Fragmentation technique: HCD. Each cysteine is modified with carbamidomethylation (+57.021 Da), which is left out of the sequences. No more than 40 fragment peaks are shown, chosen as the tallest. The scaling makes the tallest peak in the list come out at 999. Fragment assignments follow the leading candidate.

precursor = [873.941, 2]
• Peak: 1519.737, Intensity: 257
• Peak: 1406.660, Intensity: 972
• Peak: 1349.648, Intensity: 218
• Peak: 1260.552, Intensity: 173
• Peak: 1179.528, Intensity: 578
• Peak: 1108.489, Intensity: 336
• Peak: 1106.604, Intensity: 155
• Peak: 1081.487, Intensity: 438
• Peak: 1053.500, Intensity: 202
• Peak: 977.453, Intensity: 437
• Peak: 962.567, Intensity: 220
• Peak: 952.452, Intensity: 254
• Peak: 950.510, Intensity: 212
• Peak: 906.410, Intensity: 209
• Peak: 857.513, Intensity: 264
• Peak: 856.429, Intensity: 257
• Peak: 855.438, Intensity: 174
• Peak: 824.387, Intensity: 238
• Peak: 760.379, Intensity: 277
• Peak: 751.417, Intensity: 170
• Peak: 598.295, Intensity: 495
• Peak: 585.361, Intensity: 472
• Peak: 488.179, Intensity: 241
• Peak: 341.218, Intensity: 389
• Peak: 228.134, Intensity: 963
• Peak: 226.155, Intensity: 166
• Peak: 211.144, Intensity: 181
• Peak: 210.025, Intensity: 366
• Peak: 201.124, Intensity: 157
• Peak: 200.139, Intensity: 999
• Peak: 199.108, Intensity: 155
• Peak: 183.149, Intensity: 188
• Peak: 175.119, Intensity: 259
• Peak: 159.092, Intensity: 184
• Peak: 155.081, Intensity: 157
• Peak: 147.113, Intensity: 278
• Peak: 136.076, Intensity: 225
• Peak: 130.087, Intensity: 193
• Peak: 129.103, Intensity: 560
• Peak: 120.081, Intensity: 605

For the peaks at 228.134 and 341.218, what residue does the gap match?
It works out to 113.084, which fits leucine or isoleucine (L/I) (residue mass 113.084).

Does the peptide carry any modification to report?
None.

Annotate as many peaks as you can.
147.113 is y1 +K | 906.410 is y7 | 977.453 is y8 +A | 1108.489 is y9 +M | 1179.528 is y10 +A | 1349.648 is y12 +GL | 1406.660 is y13 +G | 1519.737 is y14 +I | 760.379 is y14^2 | 228.134 is b2 +NL | 341.218 is b3 +I | 129.103 is y1-H2O | 130.087 is y1-NH3 | 200.139 is a2 | 120.081 is immonium F

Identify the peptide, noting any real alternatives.
NLIGGLAMACHDSFLK (fairly high)

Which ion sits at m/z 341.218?
The signal at m/z 341.218 is annotated b3: the first 3 residues (NLI), charge 1+.

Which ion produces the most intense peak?
The ion at m/z 200.139 is a2, corresponding to the first 2 residues (NL), charge 1+, minus CO.